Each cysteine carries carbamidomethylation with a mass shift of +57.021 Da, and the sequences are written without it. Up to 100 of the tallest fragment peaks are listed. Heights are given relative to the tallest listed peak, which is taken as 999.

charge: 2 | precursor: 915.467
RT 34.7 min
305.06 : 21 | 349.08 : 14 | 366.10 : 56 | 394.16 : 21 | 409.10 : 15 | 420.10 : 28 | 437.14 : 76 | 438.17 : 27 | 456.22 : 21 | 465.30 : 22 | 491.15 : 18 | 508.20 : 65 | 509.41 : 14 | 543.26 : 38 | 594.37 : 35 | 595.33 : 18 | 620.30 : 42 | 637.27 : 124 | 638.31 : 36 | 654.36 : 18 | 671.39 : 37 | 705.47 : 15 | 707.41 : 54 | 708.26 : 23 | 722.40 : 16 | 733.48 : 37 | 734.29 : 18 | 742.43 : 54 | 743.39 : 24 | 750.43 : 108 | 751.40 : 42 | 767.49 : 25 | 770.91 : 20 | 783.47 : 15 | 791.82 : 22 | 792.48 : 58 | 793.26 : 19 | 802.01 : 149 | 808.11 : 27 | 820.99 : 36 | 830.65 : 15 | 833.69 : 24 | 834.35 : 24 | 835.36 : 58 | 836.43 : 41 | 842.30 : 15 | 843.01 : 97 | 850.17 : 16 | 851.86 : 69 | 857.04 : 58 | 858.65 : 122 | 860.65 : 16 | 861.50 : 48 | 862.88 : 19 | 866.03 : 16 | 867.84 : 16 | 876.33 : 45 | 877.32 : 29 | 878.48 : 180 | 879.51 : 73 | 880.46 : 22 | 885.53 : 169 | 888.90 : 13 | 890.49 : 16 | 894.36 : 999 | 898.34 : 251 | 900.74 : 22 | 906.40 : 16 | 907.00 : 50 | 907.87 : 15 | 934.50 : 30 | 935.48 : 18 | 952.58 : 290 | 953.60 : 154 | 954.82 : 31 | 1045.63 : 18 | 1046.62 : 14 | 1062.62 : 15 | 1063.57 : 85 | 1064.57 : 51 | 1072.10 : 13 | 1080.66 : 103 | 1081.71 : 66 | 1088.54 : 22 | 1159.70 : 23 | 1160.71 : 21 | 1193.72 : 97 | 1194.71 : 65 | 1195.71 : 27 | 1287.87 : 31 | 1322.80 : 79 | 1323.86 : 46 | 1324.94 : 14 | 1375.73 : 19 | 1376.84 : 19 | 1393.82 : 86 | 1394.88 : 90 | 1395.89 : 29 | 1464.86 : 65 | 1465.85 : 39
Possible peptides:
- (carb)-GQHAAEIQPLAQSHATK (high, 85%)
Mods: carbamylation on the N-terminus; Formula: C77H124N26O26; Cleavages seen: 10 of 16; Source protein: Myoglobin (Mb, P04247); Location: 81-97; Taxon: Mus musculus; Precursor neutral mass: 1828.919 Da
What each peak is: y9 (952.58), b8 (878.48), y9 M+1 (953.60), b6 (637.27), b7 (750.43), y10 (1080.66), y11 (1193.72), y13 M+1 (1394.88), y13 (1393.82), y10-NH3 (1063.57), y12 (1322.80), b4 (437.14), b8 M+1 (879.51), y10 M+1 (1081.71), b5 (508.20), y14 (1464.86), y11 M+1 (1194.71), b3 (366.10), y7 (742.43), y10-NH3 M+1 (1064.57), b8-NH3 (861.50), y12 M+1 (1323.86), b6-NH3 (620.30), b7 M+1 (751.40), y14 M+1 (1465.85), y5 (543.26), b7-NH3 (733.48), y6 (671.39), b6 M+1 (638.31), y9-H2O (934.50), b4 M+1 (438.17), y7 M+1 (743.39), b11 (1159.70), b10 (1088.54), y4 (456.22), b11 M+1 (1160.71), b7-NH3 M+1 (734.29)

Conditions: This sample is of Mus musculus origin. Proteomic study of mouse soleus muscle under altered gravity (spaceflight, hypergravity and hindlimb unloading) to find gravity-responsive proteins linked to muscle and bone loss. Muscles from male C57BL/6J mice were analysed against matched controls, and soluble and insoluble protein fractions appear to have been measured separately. Sample details: strain: C57BL/6J; material: soleus muscle; treatment: hypergravity. The digesting enzyme was trypsin. Note that the instrument was LTQ Orbitrap Elite. Fragment m/z values are accurate only to about 0.5.